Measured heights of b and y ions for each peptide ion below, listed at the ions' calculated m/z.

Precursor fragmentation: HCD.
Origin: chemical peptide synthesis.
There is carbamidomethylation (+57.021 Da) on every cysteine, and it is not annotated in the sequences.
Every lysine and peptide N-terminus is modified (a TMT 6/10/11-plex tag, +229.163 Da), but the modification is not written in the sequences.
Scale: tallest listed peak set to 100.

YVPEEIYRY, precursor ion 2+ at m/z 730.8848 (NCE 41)
182.081 / 2 [y1+]
338.182 / 13 [y2+]
393.234 / 100 [b1+]
492.302 / 88 [b2+]
501.246 / 7 [y3+]
614.330 / 20 [y4+]
640.348 / 2 [b8++]
718.397 / 35 [b4+]
743.372 / 20 [y5+]
847.440 / 62 [b5+]
872.415 / 5 [y6+]
960.524 / 12 [b6+]
969.468 / 40 [y7+]
1068.536 / 21 [y8+]

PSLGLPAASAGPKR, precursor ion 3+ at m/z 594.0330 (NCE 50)
175.119 / 68 [y1+]
315.218 / 3 [y3++]
343.729 / 2 [y4++]
414.255 / 38 [b2+]
458.282 / 4 [y7++]
527.339 / 28 [b3+]
542.327 / 7 [y9++]
584.361 / 100 [b4+]
686.451 / 7 [y4+]
697.445 / 49 [b5+]
757.488 / 5 [y5+]
794.497 / 4 [b6+]
844.520 / 7 [y6+]
865.534 / 4 [b7+]
915.557 / 7 [y7+]
936.572 / 3 [b8+]
986.594 / 7 [y8+]
1023.604 / 4 [b9+]
1083.647 / 33 [y9+]
1253.753 / 6 [y11+]
1453.869 / 2 [y13+]

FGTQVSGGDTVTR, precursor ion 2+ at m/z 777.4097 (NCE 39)
175.119 / 50 [y1+]
276.167 / 10 [y2+]
375.235 / 9 [y3+]
377.239 / 30 [b1+]
434.260 / 16 [b2+]
476.283 / 100 [y4+]
535.308 / 21 [b3+]
591.310 / 4 [y5+]
648.331 / 2 [y6+]
663.366 / 45 [b4+]
705.353 / 7 [y7+]
762.435 / 27 [b5+]
792.385 / 18 [y8+]
849.467 / 12 [b6+]
891.453 / 11 [y9+]
906.488 / 5 [b7+]
963.510 / 4 [b8+]
1019.512 / 5 [y10+]
1078.537 / 25 [b9+]
1120.559 / 4 [y11+]
1177.581 / 21 [y12+]
1179.584 / 12 [b10+]
1278.653 / 3 [b11+]

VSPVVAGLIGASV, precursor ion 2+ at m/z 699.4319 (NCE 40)
118.086 / 3 [y1+]
205.118 / 16 [y2+]
329.239 / 12 [b1+]
416.271 / 19 [b2+]
446.261 / 1 [y5+]
513.323 / 1 [b3+]
612.392 / 51 [b4+]
711.460 / 34 [b5+]
782.497 / 16 [b6+]
839.519 / 100 [b7+]
952.603 / 25 [b8+]
1065.687 / 2 [b9+]